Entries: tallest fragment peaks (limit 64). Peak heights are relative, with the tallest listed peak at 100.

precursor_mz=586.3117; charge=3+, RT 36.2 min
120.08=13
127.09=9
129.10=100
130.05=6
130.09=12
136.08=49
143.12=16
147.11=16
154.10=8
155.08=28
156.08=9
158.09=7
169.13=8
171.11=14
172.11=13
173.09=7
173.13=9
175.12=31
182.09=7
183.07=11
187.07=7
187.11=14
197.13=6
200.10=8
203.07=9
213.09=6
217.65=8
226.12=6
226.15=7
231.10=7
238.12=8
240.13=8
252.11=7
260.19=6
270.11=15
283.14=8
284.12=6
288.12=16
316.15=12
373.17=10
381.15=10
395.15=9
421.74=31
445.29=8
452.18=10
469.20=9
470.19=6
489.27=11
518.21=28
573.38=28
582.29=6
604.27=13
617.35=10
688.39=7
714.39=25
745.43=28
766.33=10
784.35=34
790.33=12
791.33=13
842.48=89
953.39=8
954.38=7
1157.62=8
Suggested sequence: QATEGLSDIPGDAKARK, fairly high
Modifications: none; Molecular formula: C73H125N23O27; Cleavages seen: 6 of 16; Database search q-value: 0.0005; Stretches of unproven order: Q1-A2, T3-L6, S7-I9, G11-D12, A13-R16
Matched peaks:
120.08=13 n/a
127.09=9 n/a
129.10=100 y1-H2O
130.05=6 n/a
130.09=12 y1-NH3
136.08=49 n/a
143.12=16 n/a
147.11=16 y1
154.10=8 n/a
155.08=28 n/a
156.08=9 n/a
158.09=7 n/a
169.13=8 n/a
171.11=14 n/a
172.11=13 a2
173.09=7 n/a
173.13=9 n/a
175.12=31 n/a
182.09=7 b2-H2O
183.07=11 b2-NH3
187.07=7 n/a
187.11=14 n/a
197.13=6 n/a
200.10=8 b2
203.07=9 n/a
213.09=6 n/a
217.65=8 n/a
226.12=6 n/a
226.15=7 n/a
231.10=7 n/a
238.12=8 n/a
240.13=8 n/a
252.11=7 n/a
260.19=6 n/a
270.11=15 int. PGD
283.14=8 b3-H2O
284.12=6 b3-NH3
288.12=16 int. TEG
316.15=12 int. LSD
373.17=10 int. GLSD
381.15=10 n/a
395.15=9 n/a
421.74=31 y8++
445.29=8 n/a
452.18=10 n/a
469.20=9 b5-H2O
470.19=6 n/a
489.27=11 n/a
518.21=28 n/a
573.38=28 y5
582.29=6 b6-H2O
604.27=13 n/a
617.35=10 n/a
688.39=7 n/a
714.39=25 n/a
745.43=28 y7
766.33=10 n/a
784.35=34 b8-H2O
790.33=12 n/a
791.33=13 n/a
842.48=89 y8
953.39=8 n/a
954.38=7 n/a
1157.62=8 y11
Probable co-eluting peptide: HNEHIAVYGEGNEER (3+), giving y1 175.12, b2 252.11, b3 381.15, b4 518.21, y5 604.27, y7 790.33, y8 953.39

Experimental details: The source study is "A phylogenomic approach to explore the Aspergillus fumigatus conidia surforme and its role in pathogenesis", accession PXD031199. The sample: material: conidial surface peptides (trypsin shaving); medium: potato dextrose agar. The digesting enzyme was trypsin. Acquisition was done on Q Exactive HF.